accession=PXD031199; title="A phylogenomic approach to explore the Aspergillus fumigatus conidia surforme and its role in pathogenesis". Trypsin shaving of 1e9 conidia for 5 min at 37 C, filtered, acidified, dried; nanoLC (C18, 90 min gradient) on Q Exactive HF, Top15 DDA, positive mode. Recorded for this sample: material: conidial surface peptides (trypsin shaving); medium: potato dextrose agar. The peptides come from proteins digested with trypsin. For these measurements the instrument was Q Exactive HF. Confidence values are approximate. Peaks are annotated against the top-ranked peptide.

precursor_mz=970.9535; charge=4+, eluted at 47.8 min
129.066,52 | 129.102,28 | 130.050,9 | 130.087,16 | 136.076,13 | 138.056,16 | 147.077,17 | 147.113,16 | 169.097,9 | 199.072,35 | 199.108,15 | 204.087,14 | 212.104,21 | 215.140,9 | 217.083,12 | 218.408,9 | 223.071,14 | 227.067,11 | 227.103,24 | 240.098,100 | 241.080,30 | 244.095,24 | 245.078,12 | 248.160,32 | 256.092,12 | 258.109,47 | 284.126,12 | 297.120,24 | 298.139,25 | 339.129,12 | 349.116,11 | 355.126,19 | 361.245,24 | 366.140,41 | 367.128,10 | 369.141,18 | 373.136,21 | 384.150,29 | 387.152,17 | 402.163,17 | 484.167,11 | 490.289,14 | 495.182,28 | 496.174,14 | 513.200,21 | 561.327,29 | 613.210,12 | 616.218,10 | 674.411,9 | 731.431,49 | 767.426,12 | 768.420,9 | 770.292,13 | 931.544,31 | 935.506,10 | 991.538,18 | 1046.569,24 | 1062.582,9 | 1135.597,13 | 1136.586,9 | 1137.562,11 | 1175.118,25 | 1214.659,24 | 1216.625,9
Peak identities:
y1+ +K 147.113
y2+ +T 248.160
y3+ +L 361.245
y4+ +E 490.289
y5+ +A 561.327
y6+ +L 674.411
y7+ +G 731.431
y9+ +SL 931.544
y10+ +D 1046.569
y12+ +PA 1214.659
y23++ 1175.118
b2+ +EQ 258.109
b4+ +GS 402.163
y1-H2O+ 129.102
y1-NH3+ 130.087
b2-H2O+ 240.098
b2-NH3+ 241.080
b3-H2O+ 297.120
b4-H2O+ 384.150
b5-H2O+ 513.200
b7-H2O+ 770.292
AP internal 169.097
SE-H2O internal 199.072
PE-CO internal 199.108
NP internal 212.104
LT internal 215.140
SE internal 217.083
DE-H2O internal 227.067
PE internal 227.103
QD internal 244.095
DE internal 245.078
PAD internal 284.126
PEA internal 298.139
EQD-H2O internal 355.126
EQE-H2O internal 369.141
EQD internal 373.136
EQE internal 387.152
Ranking:
1. EQGSEQEEQDEQDPEAAPERKAANPADSLGLAELTK, probable
Modified residues: none | Chemical formula: C159H254N46O67 | Error: -0.9 ppm | Order not fixed by the main ion series: E1-Q2, G3-S4, E5-D13, P14-N24, P25-A26, S28-L29